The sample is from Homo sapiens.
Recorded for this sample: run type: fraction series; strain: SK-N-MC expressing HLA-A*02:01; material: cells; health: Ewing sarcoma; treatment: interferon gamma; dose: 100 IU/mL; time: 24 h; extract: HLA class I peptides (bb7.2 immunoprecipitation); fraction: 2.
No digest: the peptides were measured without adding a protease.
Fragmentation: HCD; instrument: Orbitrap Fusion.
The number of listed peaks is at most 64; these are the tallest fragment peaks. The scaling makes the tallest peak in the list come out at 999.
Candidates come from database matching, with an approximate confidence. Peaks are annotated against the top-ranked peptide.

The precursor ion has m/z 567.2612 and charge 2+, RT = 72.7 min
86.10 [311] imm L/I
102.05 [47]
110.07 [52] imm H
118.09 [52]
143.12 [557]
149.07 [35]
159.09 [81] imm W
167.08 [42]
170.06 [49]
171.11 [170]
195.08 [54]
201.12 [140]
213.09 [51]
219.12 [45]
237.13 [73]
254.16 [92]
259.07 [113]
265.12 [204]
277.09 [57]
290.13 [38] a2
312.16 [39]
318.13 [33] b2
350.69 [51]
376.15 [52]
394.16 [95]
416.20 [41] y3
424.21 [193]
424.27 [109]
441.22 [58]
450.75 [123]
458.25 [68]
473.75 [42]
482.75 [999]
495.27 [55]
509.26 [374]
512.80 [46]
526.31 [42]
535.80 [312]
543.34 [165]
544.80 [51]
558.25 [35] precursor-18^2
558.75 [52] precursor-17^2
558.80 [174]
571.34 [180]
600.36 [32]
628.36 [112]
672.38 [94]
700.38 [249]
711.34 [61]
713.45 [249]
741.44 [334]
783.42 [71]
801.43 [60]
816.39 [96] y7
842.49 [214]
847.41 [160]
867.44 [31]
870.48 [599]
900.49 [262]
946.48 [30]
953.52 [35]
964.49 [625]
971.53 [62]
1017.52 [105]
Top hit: WMTDAIHM[+15.9949]L
Confidence: 75%
Could also be: something else [25%]
Likely co-fragmented peptide: GLPRFGIEM[+15.9949]V, charge 2, m/z 567.80; its peaks: 118.09: y1; 171.11: b2; 265.12: y2; 394.16: y3; 424.27: b4; 571.34: b5; 628.36: b6; 711.34: y6; 741.44: b7; 867.44: y7; 870.48: b8; 964.49: y8; 1017.52: b9